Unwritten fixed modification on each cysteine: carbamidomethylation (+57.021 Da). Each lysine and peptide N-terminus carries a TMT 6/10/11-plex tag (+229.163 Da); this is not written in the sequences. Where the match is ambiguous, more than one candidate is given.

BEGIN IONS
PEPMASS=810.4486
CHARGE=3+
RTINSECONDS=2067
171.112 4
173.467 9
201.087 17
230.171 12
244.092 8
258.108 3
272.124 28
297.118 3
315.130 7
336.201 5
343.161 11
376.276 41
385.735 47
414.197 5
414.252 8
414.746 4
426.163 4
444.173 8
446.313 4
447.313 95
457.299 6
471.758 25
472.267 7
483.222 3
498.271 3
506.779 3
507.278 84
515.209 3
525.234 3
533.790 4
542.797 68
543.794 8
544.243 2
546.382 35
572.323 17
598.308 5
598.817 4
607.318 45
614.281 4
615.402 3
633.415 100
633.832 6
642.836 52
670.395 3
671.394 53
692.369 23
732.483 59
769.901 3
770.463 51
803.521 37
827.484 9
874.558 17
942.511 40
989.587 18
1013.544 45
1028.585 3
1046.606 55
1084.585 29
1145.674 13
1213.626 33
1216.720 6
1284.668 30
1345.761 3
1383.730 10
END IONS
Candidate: GAVDVVGDAAEAVGDAAVSVAK
Match confidence: near certain
Modified residues: only the fixed ones
Elemental formula: C99[13C]8H179N25[15N]2O36
Theoretical neutral mass: 2428.3215 Da
Error: +1.0 ppm
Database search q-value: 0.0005
Species: Chlamydomonas reinhardtii
Measured neutral mass: 2428.324 Da
Labelled peaks: 633.415 y4, 447.313 y2, 732.483 y5, 1046.606 y9, 671.394 b5, 770.463 b6, 1013.544 b9, 376.276 y1, 942.511 b8, 803.521 y6, 546.382 y3, 1213.626 b11, 1284.668 b12, 1084.585 b10, 272.124 int. VGD, 989.587 y8, 572.323 b4, 874.558 y7, 201.087 int. AE, 1145.674 y10, 230.171 whole tag, 343.161 int. VGDA, 1383.730 b13, 827.484 b7, 244.092 int. GDA, 315.130 int. GDAA, 1216.720 y11, 457.299 b3, 171.112 int. AV, 258.108 int. DAA, 1345.761 y12, 615.402 y4-18

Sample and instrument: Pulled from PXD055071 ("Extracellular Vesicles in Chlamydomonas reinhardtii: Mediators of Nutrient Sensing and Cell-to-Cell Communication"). The sample under study is from Chlamydomonas reinhardtii. Sample details: material: extracellular vesicles from culture medium. The proteins underwent trypsin digestion. Instrument: Orbitrap Fusion, HCD.